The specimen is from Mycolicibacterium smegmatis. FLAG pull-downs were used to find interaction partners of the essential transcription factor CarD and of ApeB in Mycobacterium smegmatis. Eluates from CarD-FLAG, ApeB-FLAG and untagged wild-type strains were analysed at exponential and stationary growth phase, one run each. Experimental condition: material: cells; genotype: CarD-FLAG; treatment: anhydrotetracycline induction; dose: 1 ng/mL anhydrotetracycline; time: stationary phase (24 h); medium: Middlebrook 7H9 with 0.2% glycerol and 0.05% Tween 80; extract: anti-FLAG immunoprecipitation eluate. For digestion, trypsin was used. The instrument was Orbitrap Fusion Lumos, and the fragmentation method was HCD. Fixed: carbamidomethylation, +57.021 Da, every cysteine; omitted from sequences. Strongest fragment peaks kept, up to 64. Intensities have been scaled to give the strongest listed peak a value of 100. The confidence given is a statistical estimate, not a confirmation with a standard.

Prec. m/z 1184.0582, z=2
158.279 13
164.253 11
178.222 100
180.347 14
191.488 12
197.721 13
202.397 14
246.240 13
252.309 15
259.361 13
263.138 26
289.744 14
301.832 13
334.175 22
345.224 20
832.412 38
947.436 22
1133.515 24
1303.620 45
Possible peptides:
1. YVALGDSQTEGLWDGDDTVGLR (0.90)
Formula: C102H155N27O38
Share of listed intensity explained: 45%
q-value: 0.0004
Assignments: y3+ (345.22); y8+ (832.41); y9+ (947.44); y10+ (1133.52); y12+ (1303.62); b2+ (263.14); b3+ (334.18)